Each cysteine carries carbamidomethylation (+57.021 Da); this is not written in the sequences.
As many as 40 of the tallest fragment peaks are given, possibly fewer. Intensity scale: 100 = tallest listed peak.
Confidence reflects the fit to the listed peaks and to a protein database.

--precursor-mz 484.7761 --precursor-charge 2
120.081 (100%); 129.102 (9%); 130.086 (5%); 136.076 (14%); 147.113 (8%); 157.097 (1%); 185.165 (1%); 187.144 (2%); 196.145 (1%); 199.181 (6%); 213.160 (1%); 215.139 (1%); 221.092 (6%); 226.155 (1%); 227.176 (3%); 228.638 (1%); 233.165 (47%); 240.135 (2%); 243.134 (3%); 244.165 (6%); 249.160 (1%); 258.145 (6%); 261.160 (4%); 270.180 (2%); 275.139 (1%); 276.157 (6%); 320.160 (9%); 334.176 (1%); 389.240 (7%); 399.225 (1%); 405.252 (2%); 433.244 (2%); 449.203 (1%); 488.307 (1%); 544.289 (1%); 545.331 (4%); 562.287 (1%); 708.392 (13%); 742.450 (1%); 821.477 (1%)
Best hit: FIYGVLEK [99%]
PTMs: none
Theoretical neutral mass: 967.5379 Da
Mass error: -0.2 ppm
Intensity explained: 89%
Observed mass: 967.538 Da
Residues the ladder does not order: none
Assignments: 120.08 (Imm-F) | 129.10 (y1-H2O) | 130.09 (y1-NH3) | 136.08 (Imm-Y) | 147.11 (y1) | 157.10 (internal GV) | 185.17 (internal VL-CO) | 213.16 (internal VL) | 215.14 (internal LE-CO) | 221.09 (internal YG) | 233.17 (a2) | 243.13 (internal LE) | 258.15 (y2-H2O) | 261.16 (b2) | 270.18 (internal GVL) | 276.16 (y2) | 320.16 (internal YGV) | 334.18 (internal IYG) | 389.24 (y3) | 399.23 (internal GVLE) | 433.24 (internal IYGV) | 488.31 (y4) | 545.33 (y5) | 708.39 (y6) | 821.48 (y7)

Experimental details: Enzymatic digestion was performed using trypsin. The spectra come from Q Exactive HF, and fragmentation was by HCD.